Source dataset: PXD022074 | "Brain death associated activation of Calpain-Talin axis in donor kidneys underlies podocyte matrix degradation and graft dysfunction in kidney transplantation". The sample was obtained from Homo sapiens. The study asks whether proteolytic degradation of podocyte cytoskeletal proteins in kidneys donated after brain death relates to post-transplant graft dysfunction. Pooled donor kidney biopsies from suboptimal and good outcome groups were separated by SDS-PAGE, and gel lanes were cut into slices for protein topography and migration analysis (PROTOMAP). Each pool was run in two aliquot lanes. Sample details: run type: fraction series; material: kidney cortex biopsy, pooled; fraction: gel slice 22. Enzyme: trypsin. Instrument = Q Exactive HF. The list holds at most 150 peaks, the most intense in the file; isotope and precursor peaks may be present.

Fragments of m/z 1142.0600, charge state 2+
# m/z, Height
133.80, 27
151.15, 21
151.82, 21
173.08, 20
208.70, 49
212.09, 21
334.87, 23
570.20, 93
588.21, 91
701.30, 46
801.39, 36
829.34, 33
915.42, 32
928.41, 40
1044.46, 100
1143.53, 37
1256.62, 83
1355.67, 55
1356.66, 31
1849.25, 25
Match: [Acetyl]-EADTEIQVVLVENGPETGGAGR
How sure: tentative
Observed mass: 2282.105 Da
Peaks accounted for: y11 (1044.46), b5-H2O (570.20), b5 (588.21), y13 (1256.62), y14 (1355.67), b6 (701.30), b8 (928.41), y9 (801.39), b7 (829.34), y10 (915.42)